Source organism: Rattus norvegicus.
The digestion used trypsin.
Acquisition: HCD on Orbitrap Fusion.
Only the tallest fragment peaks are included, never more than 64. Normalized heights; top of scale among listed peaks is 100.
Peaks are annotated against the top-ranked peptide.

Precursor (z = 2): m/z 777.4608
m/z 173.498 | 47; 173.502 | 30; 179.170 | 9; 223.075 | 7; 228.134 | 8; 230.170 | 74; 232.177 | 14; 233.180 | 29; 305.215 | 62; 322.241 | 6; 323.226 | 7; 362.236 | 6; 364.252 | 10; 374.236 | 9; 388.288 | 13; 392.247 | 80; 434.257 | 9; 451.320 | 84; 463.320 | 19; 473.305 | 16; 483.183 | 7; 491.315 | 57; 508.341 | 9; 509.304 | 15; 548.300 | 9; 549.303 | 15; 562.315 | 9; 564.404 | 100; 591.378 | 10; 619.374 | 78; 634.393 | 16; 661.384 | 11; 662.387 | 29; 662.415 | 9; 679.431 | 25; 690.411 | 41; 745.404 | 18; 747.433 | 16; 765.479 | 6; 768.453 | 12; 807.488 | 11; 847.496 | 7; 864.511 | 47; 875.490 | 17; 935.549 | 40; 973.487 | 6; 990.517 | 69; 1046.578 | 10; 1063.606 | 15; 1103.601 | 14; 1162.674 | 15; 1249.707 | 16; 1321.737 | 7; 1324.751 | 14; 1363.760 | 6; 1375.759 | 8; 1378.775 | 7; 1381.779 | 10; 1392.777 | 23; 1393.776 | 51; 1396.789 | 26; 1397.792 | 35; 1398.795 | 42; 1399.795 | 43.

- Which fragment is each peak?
  451.320 y1
564.404 y2
679.431 y3
807.488 y4
864.511 y5
935.549 y6
1063.606 y7
1162.674 y8
392.247 b1
491.315 b2
619.374 b3
690.411 b4
747.433 b5
875.490 b6
990.517 b7
1103.601 b8
1046.578 y7-NH3
473.305 b2-H2O
973.487 b7-NH3
364.252 a1
463.320 a2
591.378 a3
662.415 a4
847.496 a6
768.453 parent-H2O²⁺
228.134 int(VQ)
305.215 tag ion

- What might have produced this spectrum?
  [+304.2071]-SVQAGQDLK[+304.2071]
Probability: 0.99

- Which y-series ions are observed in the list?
  y1, y2, y3, y4, y5, y6, y7 and y8.